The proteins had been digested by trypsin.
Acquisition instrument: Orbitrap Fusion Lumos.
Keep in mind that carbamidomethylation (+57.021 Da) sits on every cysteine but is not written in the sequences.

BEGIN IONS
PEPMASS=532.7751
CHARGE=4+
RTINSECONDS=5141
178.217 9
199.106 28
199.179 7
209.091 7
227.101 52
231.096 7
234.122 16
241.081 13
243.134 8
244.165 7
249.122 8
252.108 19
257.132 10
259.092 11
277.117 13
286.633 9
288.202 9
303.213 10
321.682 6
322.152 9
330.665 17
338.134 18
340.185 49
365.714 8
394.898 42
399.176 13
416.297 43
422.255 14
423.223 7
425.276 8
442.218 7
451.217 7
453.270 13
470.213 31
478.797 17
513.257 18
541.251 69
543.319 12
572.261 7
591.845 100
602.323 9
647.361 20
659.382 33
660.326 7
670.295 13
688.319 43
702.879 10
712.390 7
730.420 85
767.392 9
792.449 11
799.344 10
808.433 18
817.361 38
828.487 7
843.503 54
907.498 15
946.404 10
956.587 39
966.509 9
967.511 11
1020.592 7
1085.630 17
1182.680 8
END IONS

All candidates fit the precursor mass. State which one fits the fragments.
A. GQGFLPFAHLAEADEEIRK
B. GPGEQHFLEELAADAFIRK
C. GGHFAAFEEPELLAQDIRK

Answer: C, GGHFAAFEEPELLAQDIRK.

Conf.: 99%
Annotated peaks:
m/z 199.106: EP-CO internal
m/z 209.091: EP-H2O internal
m/z 227.101: EP internal
m/z 231.096: EE-CO internal
m/z 241.081: EE-H2O internal
m/z 243.134: EL internal
m/z 249.122: FE-CO internal
m/z 252.108: b3
m/z 259.092: EE internal
m/z 277.117: FE internal
m/z 303.213: y2
m/z 321.682: y5-NH3^2+
m/z 340.185: PEL internal
m/z 365.714: y6^2+
m/z 394.898: y10^3+
m/z 399.176: b4
m/z 416.297: y3
m/z 422.255: y7^2+
m/z 442.218: a5
m/z 453.270: PELL internal
m/z 470.213: b5
m/z 478.797: y8^2+
m/z 513.257: a6
m/z 541.251: b6
m/z 543.319: y9^2+
m/z 591.845: y10^2+
m/z 647.361: y11-H2O^2+
m/z 659.382: y5
m/z 660.326: a7
m/z 688.319: b7
m/z 730.420: y6
m/z 799.344: b8-H2O
m/z 817.361: b8
m/z 843.503: y7
m/z 946.404: b9
m/z 956.587: y8
m/z 1085.630: y9
m/z 1182.680: y10